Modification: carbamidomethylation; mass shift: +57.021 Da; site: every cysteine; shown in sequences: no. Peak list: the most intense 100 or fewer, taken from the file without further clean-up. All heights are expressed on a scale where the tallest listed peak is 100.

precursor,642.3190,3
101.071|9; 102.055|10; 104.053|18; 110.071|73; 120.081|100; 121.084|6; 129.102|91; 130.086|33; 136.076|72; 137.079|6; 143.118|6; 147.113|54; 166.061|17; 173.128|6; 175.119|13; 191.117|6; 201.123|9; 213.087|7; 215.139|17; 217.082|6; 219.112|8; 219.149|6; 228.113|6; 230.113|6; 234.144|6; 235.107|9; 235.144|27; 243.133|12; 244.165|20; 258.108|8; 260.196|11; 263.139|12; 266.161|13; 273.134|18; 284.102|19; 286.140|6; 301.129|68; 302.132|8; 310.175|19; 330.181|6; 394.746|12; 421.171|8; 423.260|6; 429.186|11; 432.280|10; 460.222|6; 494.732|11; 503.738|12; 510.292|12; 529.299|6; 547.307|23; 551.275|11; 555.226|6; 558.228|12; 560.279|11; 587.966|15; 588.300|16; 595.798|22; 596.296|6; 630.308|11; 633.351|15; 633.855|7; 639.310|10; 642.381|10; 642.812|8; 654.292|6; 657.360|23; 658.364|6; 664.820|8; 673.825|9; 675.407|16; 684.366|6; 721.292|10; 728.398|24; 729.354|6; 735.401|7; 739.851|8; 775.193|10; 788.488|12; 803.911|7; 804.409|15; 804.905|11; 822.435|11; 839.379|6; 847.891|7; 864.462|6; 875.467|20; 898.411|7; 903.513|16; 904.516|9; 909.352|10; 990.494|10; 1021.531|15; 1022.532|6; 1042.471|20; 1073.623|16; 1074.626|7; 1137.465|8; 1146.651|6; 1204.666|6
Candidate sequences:
* YHQEYMGLDLKDATLK, confident
PTMs: none; Monoisotopic mass: 1923.9400 Da; Precursor mass error: -2.5 ppm; Intensity explained: 49%; Bonds covered: 14 of 15; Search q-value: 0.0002; Precursor neutral mass: 1923.935 Da; Residues whose order the peaks leave open: A13-T14
Identified fragments: 101.071 imm Q, 102.055 imm E, 104.053 imm M, 110.071 imm H, 129.102 y(1)-H2O, 130.086 y(1)-NH3, 136.076 imm Y, 137.079 imm Y isotope, 147.113 y(1), 260.196 y(2), 273.134 a(2), 286.140 internal GLD, 301.129 b(2), 302.132 b(2) isotope, 394.746 y(7)++, 421.171 internal QEY, 429.186 b(3), 432.280 y(4), 529.299 y(5)-H2O, 547.307 y(5), 558.228 b(4), 587.966 y(15)+++, 588.300 y(15)+++ isotope, 675.407 y(6), 684.366 y(12)++, 721.292 b(5), 788.488 y(7), 803.911 y(14)-H2O++, 804.409 y(14)-NH3++, 804.905 y(14)-NH3++ isotope, 903.513 y(8), 904.516 y(8) isotope, 909.352 b(7), 1073.623 y(10), 1074.626 y(10) isotope, 1137.465 b(9), 1204.666 y(11)
Further peaks fit a co-eluting peptide: HKGTSVDGHSLASSNTDFAFSLYK (4+, m/z 643.06): 266.161 b(2), 310.175 y(2), 423.260 y(3), 510.292 y(4), 657.360 y(5), 728.398 y(6), 875.467 y(7), 990.494 y(8)

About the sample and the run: Protease used: trypsin. MS used: Q Exactive HF-X.